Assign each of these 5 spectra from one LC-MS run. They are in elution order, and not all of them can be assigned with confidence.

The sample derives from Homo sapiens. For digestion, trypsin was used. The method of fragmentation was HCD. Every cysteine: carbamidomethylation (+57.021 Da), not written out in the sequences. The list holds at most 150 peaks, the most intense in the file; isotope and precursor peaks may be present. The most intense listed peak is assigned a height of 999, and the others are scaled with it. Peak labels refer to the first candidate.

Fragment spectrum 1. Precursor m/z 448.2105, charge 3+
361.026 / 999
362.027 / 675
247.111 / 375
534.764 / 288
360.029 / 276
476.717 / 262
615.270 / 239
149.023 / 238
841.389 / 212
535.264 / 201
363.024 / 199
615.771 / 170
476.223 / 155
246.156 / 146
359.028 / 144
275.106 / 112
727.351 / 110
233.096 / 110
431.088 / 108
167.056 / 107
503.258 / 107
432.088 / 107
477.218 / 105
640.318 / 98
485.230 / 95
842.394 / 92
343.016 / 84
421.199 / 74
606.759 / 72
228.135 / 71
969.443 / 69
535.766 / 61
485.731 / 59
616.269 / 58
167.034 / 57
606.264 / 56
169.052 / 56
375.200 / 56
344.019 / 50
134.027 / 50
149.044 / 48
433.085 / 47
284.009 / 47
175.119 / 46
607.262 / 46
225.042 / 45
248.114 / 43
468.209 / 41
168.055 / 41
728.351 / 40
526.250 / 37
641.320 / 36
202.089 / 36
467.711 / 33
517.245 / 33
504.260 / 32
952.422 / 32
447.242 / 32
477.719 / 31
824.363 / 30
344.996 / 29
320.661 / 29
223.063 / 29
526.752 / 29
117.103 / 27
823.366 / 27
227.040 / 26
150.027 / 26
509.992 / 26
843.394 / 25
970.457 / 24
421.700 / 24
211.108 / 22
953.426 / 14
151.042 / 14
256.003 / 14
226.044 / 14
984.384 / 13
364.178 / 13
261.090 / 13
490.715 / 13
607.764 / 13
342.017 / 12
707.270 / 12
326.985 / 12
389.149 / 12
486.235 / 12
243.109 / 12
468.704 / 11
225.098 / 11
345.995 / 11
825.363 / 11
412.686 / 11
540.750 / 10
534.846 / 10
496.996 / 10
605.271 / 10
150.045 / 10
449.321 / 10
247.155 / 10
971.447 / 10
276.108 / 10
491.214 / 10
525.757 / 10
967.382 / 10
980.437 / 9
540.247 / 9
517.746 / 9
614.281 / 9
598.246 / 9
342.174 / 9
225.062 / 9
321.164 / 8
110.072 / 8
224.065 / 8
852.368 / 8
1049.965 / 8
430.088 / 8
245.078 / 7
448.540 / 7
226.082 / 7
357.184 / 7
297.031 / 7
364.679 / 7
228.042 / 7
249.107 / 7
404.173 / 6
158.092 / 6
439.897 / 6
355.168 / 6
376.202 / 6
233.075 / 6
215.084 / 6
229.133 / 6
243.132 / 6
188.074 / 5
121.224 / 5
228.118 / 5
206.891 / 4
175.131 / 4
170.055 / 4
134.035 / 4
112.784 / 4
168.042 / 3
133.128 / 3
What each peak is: 110.072 (immonium H) | 158.092 (y1-NH3) | 175.119 (y1) | 229.133 (y2-NH3) | 246.156 (y2) | 320.661 (y5²⁺) | 321.164 (y5²⁺+i) | 355.168 (y6-H2O²⁺) | 357.184 (y3-H2O) | 364.178 (y6²⁺) | 364.679 (y6²⁺+i) | 375.200 (y3) | 376.202 (y3+i) | 412.686 (y7-NH3²⁺) | 421.199 (y7²⁺) | 421.700 (y7²⁺+i) | 476.223 (y8-H2O²⁺) | 476.717 (y8-NH3²⁺) | 477.218 (y8-NH3²⁺+i) | 477.719 (y8-NH3²⁺+2i) | 485.230 (y8²⁺) | 485.731 (y8²⁺+i) | 486.235 (y8²⁺+2i) | 503.258 (y4) | 504.260 (y4+i) | 525.757 (y9-H2O²⁺) | 526.250 (y9-NH3²⁺) | 526.752 (y9-NH3²⁺+i) | 534.764 (y9²⁺) | 535.264 (y9²⁺+i) | 535.766 (y9²⁺+2i) | 606.264 (y10-NH3²⁺) | 640.318 (y5) | 641.320 (y5+i) | 727.351 (y6) | 728.351 (y6+i) | 824.363 (y7-NH3) | 825.363 (y7-NH3+i) | 841.389 (y7) | 842.394 (y7+i) | 843.394 (y7+2i) | 952.422 (y8-NH3) | 953.426 (y8-NH3+i) | 969.443 (y8)
Sequence: LCVQNSHQEAR picked at isotope +1
Assignment confidence: 0.70
Not ruled out: LCVQ(deam)NSHQEAR - 0.20
Either deamidation, or the instrument picked a heavier isotope.

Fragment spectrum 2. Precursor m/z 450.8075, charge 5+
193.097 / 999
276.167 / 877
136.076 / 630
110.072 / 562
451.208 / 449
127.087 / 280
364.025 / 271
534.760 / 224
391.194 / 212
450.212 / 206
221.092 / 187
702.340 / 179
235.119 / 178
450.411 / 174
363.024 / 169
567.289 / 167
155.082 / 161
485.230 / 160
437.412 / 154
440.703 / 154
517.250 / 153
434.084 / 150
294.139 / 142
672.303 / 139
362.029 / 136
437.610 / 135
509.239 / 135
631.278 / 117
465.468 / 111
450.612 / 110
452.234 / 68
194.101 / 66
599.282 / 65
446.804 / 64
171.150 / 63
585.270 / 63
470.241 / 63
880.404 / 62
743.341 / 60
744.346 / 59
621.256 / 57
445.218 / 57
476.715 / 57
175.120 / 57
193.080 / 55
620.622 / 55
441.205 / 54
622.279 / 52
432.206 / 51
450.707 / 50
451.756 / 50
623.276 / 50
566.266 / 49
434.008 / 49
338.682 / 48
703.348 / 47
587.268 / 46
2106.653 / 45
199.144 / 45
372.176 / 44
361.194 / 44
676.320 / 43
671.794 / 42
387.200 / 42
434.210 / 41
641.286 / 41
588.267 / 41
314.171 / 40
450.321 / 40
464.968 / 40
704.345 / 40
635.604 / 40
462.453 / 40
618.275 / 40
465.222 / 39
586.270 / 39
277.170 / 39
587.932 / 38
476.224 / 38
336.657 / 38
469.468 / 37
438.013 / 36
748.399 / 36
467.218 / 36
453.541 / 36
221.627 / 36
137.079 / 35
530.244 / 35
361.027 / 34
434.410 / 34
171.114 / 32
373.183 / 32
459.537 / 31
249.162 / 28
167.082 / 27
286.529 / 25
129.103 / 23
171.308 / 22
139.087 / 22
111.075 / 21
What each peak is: 110.072 (immonium H) | 111.075 (immonium H+i) | 127.087 (int. GP-CO) | 136.076 (immonium Y) | 137.079 (immonium Y+i) | 155.082 (int. GP) | 171.114 (int. LG) | 175.120 (y1) | 193.097 (a2) | 194.101 (a2+i) | 221.092 (b2) | 235.119 (int. PH) | 276.167 (y2) | 277.170 (y2+i) | 294.139 (y8³⁺) | 336.657 (y6²⁺) | 372.176 (y7²⁺) | 373.183 (y3-H2O) | 391.194 (b4) | 440.703 (y8²⁺) | 441.205 (y8²⁺+i) | 467.218 (y13³⁺) | 470.241 (b5-H2O) | 509.239 (y9²⁺) | 567.289 (b6-H2O) | 585.270 (y5) | 586.270 (y5+i) | 620.622 (b18³⁺) | 672.303 (y6) | 743.341 (y7) | 880.404 (y8)
Sequence: GYLGPPHQ(deam)GPPMHHASGHDTR
Assignment confidence: 0.60
Not ruled out: GYLGPPHQGPPMHHASGHDTR picked at isotope +1 - 0.30
Either deamidation, or the instrument picked a heavier isotope.

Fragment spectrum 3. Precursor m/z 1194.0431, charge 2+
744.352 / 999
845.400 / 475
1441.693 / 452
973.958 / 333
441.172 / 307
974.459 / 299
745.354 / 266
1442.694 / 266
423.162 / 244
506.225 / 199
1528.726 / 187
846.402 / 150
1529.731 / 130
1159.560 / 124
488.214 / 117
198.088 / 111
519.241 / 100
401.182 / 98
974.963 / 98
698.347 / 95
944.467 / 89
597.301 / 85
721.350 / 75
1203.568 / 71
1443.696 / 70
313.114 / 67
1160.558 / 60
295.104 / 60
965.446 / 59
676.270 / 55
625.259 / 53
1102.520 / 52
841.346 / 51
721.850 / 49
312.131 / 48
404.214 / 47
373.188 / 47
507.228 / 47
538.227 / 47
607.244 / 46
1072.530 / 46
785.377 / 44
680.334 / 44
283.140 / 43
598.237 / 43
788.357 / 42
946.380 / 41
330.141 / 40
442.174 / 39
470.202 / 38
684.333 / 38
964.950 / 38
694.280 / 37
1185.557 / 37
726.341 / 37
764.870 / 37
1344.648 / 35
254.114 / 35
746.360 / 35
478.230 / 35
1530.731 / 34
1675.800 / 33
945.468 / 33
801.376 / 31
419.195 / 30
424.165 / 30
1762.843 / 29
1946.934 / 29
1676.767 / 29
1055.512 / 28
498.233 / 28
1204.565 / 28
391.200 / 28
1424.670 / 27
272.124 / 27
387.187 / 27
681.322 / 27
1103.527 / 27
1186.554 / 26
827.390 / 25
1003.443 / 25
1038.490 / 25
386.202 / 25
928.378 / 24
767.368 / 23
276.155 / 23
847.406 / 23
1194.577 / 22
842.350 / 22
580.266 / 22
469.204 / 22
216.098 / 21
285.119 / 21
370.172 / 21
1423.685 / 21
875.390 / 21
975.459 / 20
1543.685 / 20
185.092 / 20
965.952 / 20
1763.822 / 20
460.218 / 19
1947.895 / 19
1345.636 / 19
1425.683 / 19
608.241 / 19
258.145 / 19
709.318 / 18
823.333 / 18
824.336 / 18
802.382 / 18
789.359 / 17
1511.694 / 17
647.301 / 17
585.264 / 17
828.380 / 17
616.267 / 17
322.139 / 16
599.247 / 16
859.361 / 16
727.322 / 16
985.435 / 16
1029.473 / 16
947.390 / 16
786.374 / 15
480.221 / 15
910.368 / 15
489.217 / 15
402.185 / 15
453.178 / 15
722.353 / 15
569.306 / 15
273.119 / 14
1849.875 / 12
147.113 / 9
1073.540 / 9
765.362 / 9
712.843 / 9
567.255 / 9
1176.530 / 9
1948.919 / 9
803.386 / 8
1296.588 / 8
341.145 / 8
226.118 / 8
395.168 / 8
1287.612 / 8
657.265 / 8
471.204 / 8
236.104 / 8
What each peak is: 147.113 (y1) | 185.092 (int. PS) | 198.088 (a3) | 216.098 (int. SQ) | 226.118 (int. QP) | 254.114 (int. PSS-H2O) | 258.145 (y2-H2O) | 272.124 (int. PSS) | 273.119 (int. GSQ) | 276.155 (y2) | 283.140 (int. PGQ) | 285.119 (a4) | 295.104 (b4-H2O) | 313.114 (b4) | 322.139 (int. SSF) | 330.141 (int. GGSQ) | 341.145 (int. PQD) | 370.172 (int. GSQP) | 386.202 (y3-H2O) | 387.187 (y3-NH3) | 404.214 (y3) | 419.195 (int. PSSF) | 423.162 (b5-H2O) | 424.165 (b5-H2O+i) | 441.172 (b5) | 442.174 (b5+i) | 469.204 (int. PQDQ) | 498.233 (int. PGQSQ) | 506.225 (int. PSSFS) | 507.228 (int. PSSFS+i) | 519.241 (y4) | 538.227 (b6) | 597.301 (int. PGQSQV) | 607.244 (b7-H2O) | 608.241 (b7-H2O+i) | 625.259 (b7) | 647.301 (y5) | 694.280 (b8-H2O) | 712.843 (y13-NH3²⁺) | 721.350 (y13²⁺) | 721.850 (y13²⁺+i) | 722.353 (y13²⁺+2i) | 726.341 (y6-H2O) | 727.322 (y6-NH3) | 744.352 (y6) | 745.354 (y6+i) | 746.360 (y6+2i) | 764.870 (y14²⁺) | 827.390 (y7-H2O) | 828.380 (y7-NH3) | 841.346 (b9-H2O) | 842.350 (b9-H2O+i) | 845.400 (y7) | 846.402 (y7+i) | 847.406 (y7+2i) | 859.361 (b9) | 928.378 (b10-H2O) | 944.467 (y8) | 945.468 (y8+i) | 946.380 (b10) | 947.390 (b10+i) | 964.950 (y18-H2O²⁺) | 965.446 (y18-NH3²⁺) | 965.952 (y18-NH3²⁺+i) | 973.958 (y18²⁺) | 974.459 (y18²⁺+i) | 974.963 (y18²⁺+2i) | 975.459 (y18²⁺+3i) | 1029.473 (y19-NH3²⁺) | 1055.512 (y9-NH3) | 1072.530 (y9) | 1073.540 (y9+i) | 1159.560 (y10) | 1160.558 (y10+i) | 1287.612 (y11) | 1344.648 (y12) | 1423.685 (y13-H2O) | 1424.670 (y13-NH3) | 1425.683 (y13-NH3+i) | 1441.693 (y13) | 1442.694 (y13+i) | 1443.696 (y13+2i) | 1511.694 (y14-NH3) | 1528.726 (y14) | 1529.731 (y14+i) | 1530.731 (y14+2i) | 1675.800 (y15) | 1762.843 (y16) | 1849.875 (y17) | 1946.934 (y18)
Sequence: (pyro)-QGGSQPSSFSPGQSQVTPQDQEK
Assignment confidence: 0.99
Share of listed intensity explained: 81% | Order taken from the database: Q1-S4

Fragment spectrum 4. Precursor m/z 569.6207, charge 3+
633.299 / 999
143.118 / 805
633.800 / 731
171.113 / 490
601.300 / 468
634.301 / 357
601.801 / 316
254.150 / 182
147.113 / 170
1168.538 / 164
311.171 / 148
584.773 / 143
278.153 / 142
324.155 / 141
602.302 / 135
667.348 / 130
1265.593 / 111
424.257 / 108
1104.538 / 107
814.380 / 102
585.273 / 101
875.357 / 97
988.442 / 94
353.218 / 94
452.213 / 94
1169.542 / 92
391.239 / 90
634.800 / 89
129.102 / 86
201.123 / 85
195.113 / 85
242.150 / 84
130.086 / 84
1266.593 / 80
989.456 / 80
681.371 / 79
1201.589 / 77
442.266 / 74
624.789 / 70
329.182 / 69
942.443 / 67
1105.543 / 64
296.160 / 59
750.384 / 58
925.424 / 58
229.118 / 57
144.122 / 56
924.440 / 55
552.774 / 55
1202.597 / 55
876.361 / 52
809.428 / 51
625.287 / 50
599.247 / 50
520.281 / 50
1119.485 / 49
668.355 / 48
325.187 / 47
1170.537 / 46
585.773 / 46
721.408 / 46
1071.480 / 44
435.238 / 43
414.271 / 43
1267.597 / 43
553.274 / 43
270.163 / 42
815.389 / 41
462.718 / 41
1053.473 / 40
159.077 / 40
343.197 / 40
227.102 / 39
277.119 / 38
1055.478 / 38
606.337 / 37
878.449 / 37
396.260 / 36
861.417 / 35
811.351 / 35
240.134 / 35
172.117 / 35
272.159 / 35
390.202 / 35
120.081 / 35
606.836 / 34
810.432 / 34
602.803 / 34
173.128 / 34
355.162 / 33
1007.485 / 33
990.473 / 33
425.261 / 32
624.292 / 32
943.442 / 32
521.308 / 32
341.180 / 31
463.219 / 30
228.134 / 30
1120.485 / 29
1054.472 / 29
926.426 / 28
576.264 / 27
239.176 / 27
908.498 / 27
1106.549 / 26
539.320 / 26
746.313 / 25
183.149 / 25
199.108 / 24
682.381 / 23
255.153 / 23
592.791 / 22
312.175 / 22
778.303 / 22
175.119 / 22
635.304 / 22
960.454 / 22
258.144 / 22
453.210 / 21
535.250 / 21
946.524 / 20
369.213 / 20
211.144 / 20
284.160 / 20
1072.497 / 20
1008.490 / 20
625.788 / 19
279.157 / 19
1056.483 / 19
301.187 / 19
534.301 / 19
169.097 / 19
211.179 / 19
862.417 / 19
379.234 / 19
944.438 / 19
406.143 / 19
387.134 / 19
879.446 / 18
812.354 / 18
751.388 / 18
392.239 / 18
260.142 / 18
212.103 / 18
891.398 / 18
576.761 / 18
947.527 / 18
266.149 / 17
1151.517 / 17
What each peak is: 120.081 (immonium F) | 129.102 (y1-H2O) | 130.086 (y1-NH3) | 143.118 (a2) | 144.122 (a2+i) | 147.113 (y1) | 159.077 (int. AS) | 171.113 (b2) | 172.117 (b2+i) | 173.128 (int. SL-CO) | 183.149 (int. LP-CO) | 195.113 (int. PP) | 199.108 (int. PE-CO) | 201.123 (int. SL) | 211.144 (int. LP) | 227.102 (int. PE) | 240.134 (int. VAS-H2O) | 242.150 (b3) | 254.150 (int. ASL-H2O) | 255.153 (int. ASL-H2O+i) | 258.144 (int. VAS) | 260.142 (y2-H2O) | 272.159 (int. ASL) | 277.119 (int. FE) | 278.153 (y2) | 279.157 (y2+i) | 301.187 (a4) | 311.171 (b4-H2O) | 312.175 (b4-H2O+i) | 324.155 (int. PPE) | 329.182 (b4) | 355.162 (int. PEQ) | 369.213 (int. ASLP) | 390.202 (int. FEL) | 391.239 (y3) | 392.239 (y3+i) | 414.271 (a5) | 424.257 (b5-H2O) | 425.261 (b5-H2O+i) | 442.266 (b5) | 452.213 (int. PPEQ) | 462.718 (y7-H2O²⁺) | 463.219 (y7-H2O²⁺+i) | 520.281 (y4) | 521.308 (b6-H2O) | 539.320 (b6) | 552.774 (y9-CH4SO²⁺) | 553.274 (y9-CH4SO²⁺+i) | 576.264 (y9-NH3²⁺) | 576.761 (y9-NH3²⁺+i) | 584.773 (y9²⁺) | 585.273 (y9²⁺+i) | 585.773 (y9²⁺+2i) | 599.247 (int. PPEQM(ox)) | 601.300 (y10-CH4SO²⁺) | 601.801 (y10-CH4SO²⁺+i) | 602.302 (y10-CH4SO²⁺+2i) | 602.803 (y10-CH4SO²⁺+3i) | 624.292 (y10-H2O²⁺) | 624.789 (y10-NH3²⁺) | 625.287 (y10-NH3²⁺+i) | 625.788 (y10-NH3²⁺+2i) | 633.299 (y10²⁺) | 633.800 (y10²⁺+i) | 634.301 (y10²⁺+2i) | 634.800 (y10²⁺+3i) | 667.348 (y5) | 668.355 (y5+i) | 746.313 (int. PPEQM(ox)F) | 750.384 (y6-CH4SO) | 751.388 (y6-CH4SO+i) | 778.303 (int. PEQM(ox)FE) | 814.380 (y6) | 815.389 (y6+i) | 878.449 (y7-CH4SO) | 879.446 (y7-CH4SO+i) | 924.440 (y7-H2O) | 925.424 (y7-NH3) | 926.426 (y7-NH3+i) | 942.443 (y7) | 943.442 (y7+i) | 944.438 (y7+2i) | 1007.485 (y8-CH4SO) | 1008.490 (y8-CH4SO+i) | 1053.473 (y8-H2O) | 1054.472 (y8-H2O+i) | 1055.478 (y8-H2O+2i) | 1056.483 (y8-H2O+3i) | 1071.480 (y8) | 1104.538 (y9-CH4SO) | 1105.543 (y9-CH4SO+i) | 1106.549 (y9-CH4SO+2i) | 1151.517 (y9-NH3) | 1168.538 (y9) | 1169.542 (y9+i) | 1170.537 (y9+2i) | 1201.589 (y10-CH4SO) | 1202.597 (y10-CH4SO+i) | 1265.593 (y10) | 1266.593 (y10+i) | 1267.597 (y10+2i)
Sequence: AVASLPPEQM(ox)FELMK
Assignment confidence: 0.99
Share of listed intensity explained: 84% | Order taken from the database: A1-V2

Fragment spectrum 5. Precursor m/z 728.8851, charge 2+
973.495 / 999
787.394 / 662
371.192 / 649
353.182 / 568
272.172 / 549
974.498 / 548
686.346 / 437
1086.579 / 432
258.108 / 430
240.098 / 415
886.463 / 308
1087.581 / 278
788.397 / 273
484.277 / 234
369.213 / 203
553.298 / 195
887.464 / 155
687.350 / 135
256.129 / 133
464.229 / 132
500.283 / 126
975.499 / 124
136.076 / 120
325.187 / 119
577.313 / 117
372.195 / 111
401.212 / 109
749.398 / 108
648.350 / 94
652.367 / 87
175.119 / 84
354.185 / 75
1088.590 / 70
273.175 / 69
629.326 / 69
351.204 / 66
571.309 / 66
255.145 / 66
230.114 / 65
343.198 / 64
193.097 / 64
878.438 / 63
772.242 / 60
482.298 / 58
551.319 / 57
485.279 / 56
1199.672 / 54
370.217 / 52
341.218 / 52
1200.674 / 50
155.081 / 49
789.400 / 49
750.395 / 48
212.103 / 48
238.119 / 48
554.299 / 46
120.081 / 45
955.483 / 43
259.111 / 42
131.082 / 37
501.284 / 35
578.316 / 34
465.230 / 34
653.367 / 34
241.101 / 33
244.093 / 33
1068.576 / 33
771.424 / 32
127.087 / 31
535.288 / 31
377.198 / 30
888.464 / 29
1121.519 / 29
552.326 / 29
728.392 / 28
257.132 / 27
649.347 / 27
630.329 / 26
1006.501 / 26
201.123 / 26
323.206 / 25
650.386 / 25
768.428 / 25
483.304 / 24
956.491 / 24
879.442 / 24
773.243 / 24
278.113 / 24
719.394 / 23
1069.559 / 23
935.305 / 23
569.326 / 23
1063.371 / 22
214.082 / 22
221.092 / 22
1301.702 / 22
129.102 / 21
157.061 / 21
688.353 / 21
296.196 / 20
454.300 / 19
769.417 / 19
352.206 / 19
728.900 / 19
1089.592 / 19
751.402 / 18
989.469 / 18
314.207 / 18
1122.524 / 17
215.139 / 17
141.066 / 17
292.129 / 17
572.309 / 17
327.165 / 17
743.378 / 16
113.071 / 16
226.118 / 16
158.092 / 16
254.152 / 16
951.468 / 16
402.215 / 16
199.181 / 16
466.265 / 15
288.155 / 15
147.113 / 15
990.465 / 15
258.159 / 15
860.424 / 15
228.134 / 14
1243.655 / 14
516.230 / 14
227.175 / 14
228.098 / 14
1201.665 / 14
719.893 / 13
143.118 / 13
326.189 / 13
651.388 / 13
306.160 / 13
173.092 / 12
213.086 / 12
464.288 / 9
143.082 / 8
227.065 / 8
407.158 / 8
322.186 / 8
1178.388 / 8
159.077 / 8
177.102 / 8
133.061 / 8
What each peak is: 131.082 (int. GT-CO) | 141.066 (int. GT-H2O) | 157.061 (b2) | 158.092 (y1-NH3) | 159.077 (int. GT) | 175.119 (y1) | 199.181 (int. LL-CO) | 201.123 (int. LS) | 215.139 (int. TL) | 227.175 (int. LL) | 230.114 (a3) | 240.098 (b3-H2O) | 241.101 (b3-H2O+i) | 255.145 (y2-NH3) | 258.108 (b3) | 259.111 (b3+i) | 272.172 (y2) | 273.175 (y2+i) | 288.155 (int. SVT) | 296.196 (int. LLS-H2O) | 314.207 (int. LLS) | 343.198 (a4) | 353.182 (b4-H2O) | 354.185 (b4-H2O+i) | 371.192 (b4) | 372.195 (b4+i) | 401.212 (y3) | 402.215 (y3+i) | 466.265 (b5-H2O) | 484.277 (b5) | 485.279 (b5+i) | 500.283 (y4) | 501.284 (y4+i) | 553.298 (b6-H2O) | 554.299 (b6-H2O+i) | 571.309 (b6) | 572.309 (b6+i) | 629.326 (y5) | 630.329 (y5+i) | 652.367 (b7-H2O) | 653.367 (b7-H2O+i) | 686.346 (y6) | 687.350 (y6+i) | 688.353 (y6+2i) | 771.424 (b8) | 787.394 (y7) | 788.397 (y7+i) | 789.400 (y7+2i) | 886.463 (y8) | 887.464 (y8+i) | 888.464 (y8+2i) | 955.483 (y9-H2O) | 956.491 (y9-H2O+i) | 973.495 (y9) | 974.498 (y9+i) | 975.499 (y9+2i) | 1068.576 (y10-H2O) | 1069.559 (y10-NH3) | 1086.579 (y10) | 1087.581 (y10+i) | 1088.590 (y10+2i) | 1089.592 (y10+3i) | 1199.672 (y11) | 1200.674 (y11+i)
Sequence: (ac)-GGTLLSVTGEVEPR
Assignment confidence: 0.99
Share of listed intensity explained: 76% | Order taken from the database: G1-G2